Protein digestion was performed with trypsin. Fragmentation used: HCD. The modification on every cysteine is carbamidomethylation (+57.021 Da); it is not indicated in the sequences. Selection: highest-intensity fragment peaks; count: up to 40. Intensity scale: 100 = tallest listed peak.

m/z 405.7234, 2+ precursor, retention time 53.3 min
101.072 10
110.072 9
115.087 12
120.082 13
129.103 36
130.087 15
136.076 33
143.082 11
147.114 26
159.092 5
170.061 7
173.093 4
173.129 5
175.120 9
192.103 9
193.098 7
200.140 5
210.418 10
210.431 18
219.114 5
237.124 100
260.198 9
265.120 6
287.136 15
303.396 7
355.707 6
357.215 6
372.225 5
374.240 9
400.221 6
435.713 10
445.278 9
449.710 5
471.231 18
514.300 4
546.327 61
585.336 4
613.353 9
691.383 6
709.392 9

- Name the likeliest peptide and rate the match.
  TYTANLK, 0.99

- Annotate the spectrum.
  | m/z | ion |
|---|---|
| 237.124 | a2 |
| 546.327 | y5 |
| 129.103 | y1-H2O |
| 136.076 | immonium Y |
| 147.114 | y1 |
| 287.136 | int(TAN) |
| 130.087 | y1-NH3 |
| 445.278 | y4 |
| 374.240 | y3 |
| 709.392 | y6 |
| 260.198 | y2 |
| 265.120 | b2 |
| 691.383 | y6-H2O |
| 357.215 | y3-NH3 |
| 400.221 | int(TANL) |
| 173.093 | int(TA) |

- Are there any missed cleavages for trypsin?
  Zero.

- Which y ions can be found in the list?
  y1, y2, y3, y4, y5 and y6.